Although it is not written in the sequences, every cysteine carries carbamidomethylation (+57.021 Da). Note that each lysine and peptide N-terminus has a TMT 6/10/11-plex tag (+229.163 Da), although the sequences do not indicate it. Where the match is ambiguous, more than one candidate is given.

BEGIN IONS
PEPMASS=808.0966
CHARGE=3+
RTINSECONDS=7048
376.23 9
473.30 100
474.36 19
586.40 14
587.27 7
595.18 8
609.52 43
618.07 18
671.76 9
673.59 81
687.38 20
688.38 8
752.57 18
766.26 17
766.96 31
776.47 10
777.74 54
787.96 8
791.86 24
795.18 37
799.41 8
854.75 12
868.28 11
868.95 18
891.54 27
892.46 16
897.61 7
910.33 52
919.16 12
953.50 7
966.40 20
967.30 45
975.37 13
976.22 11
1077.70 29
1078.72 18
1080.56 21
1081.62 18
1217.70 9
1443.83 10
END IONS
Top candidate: GTACFGSGLHQWGFTIPK (prob. 99%)
Calculated monoisotopic mass: 2421.2669 Da
Precursor mass error: +0.4 ppm
Share of listed intensity explained: 73%
Cleavages seen: 11 of 17
Ion assignments:
376.23 y1
473.30 y2
474.36 y2 isotope
586.40 y3
609.52 b10^2+
671.76 y9^2+
673.59 b11^2+
687.38 y4
688.38 y4 isotope
766.26 b5 or b12^2+
791.86 y12-NH3^2+ or y12-H2O^2+
795.18 b13^2+
868.28 b14^2+
891.54 y6
892.46 y6 isotope
910.33 b7
919.16 b15^2+
966.40 b16-H2O^2+
967.30 b8
975.37 b16^2+
1077.70 y7
1078.72 y7 isotope
1080.56 b9
1217.70 b10

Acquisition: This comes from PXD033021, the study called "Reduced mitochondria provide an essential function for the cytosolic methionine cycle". The sample under study is from Paratrimastix pyriformis. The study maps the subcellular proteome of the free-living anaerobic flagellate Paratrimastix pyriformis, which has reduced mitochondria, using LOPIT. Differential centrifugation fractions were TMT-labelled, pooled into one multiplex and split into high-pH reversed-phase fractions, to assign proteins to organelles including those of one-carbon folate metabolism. Proteolysis: trypsin. Fragmentation was carried out by CID, with Orbitrap Fusion as the instrument. Fragment m/z values are accurate only to about 0.5.